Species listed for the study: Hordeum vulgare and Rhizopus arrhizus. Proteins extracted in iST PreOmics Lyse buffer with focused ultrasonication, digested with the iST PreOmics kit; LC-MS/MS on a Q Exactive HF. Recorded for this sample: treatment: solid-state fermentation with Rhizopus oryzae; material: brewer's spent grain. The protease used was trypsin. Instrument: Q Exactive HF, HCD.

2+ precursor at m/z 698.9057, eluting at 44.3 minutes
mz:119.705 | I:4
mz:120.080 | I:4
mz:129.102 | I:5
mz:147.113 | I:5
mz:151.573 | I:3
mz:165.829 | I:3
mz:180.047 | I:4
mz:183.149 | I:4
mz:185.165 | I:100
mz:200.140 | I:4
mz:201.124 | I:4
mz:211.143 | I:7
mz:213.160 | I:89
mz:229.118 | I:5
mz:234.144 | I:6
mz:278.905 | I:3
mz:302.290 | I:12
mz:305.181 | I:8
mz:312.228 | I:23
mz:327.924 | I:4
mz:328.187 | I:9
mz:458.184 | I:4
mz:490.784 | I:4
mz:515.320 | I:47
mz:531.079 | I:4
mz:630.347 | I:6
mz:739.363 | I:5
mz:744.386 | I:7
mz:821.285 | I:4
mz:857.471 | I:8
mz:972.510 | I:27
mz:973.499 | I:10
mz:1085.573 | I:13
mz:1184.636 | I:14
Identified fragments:
- y1 +K, 147.113
- y2 +S, 234.144
- y3 +A, 305.181
- y5 +PL, 515.320
- y6 +D, 630.347
- y7 +N, 744.386
- y8 +I, 857.471
- y9 +D, 972.510
- y10 +I, 1085.573
- y11 +V, 1184.636
- b2 +VI, 213.160
- b3 +V, 312.228
- y1-18, 129.102
- a2, 185.165
- internal PL-28, 183.149
- internal ID-28, 201.124
- internal PL, 211.143
- internal ID, 229.118
- internal VID, 328.187
- internal DIND, 458.184
Peptide candidates:
1. VIVIDINDPLASK - 99%
Mods: none | Monoisotopic mass: 1395.7973 Da | Intensity explained: 85% | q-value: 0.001